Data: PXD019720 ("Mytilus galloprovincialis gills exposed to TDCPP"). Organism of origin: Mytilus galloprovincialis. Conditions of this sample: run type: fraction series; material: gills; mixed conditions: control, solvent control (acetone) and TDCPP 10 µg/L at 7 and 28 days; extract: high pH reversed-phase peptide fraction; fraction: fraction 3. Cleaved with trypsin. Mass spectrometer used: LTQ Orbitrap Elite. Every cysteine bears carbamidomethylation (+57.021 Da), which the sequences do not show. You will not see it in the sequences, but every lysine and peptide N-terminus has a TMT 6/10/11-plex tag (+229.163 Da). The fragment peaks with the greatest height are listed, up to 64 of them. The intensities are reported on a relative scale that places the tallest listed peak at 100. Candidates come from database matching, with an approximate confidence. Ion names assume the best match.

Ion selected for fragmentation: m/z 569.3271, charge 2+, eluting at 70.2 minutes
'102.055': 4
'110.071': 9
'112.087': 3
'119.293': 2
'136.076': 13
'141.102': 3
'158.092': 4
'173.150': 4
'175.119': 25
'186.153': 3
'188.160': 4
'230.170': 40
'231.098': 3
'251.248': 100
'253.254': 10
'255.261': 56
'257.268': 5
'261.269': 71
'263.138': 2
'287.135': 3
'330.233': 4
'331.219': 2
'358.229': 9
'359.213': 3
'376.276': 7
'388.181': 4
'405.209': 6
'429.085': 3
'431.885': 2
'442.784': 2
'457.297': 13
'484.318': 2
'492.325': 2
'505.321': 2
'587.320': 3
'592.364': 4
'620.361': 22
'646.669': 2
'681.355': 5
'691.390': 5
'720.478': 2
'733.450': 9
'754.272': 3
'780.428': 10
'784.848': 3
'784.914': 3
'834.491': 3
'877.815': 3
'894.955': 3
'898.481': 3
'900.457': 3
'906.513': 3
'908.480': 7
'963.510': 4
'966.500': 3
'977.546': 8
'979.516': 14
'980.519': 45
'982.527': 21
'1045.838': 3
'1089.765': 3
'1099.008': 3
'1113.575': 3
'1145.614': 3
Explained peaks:
mz,ion
102.055,Imm-E
112.087,Imm-R-NH3
136.076,Imm-Y
158.092,y_1-NH3+
175.119,y_1+
230.170,intact tag
287.135,y_2-NH3+
330.233,a_1+
358.229,b_1+
388.181,y_3-NH3+
405.209,y_3+
457.297,b_2+
592.364,a_3+
620.361,b_3+
681.355,y_5+
733.450,b_4+
780.428,y_6+
834.491,b_5+
Best match: QVYITER
Confidence in the match: 0.99
Modified residues: only the fixed ones
Formula: C48[13C]4H85N12[15N]O15
Monoisotopic mass: 1136.6393 Da
Precursor error: +0.3 ppm
Explained intensity: 29%
Bonds covered: 6 of 6
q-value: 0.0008
Precursor neutral mass: 1136.640 Da
Order not fixed by the main ion series: none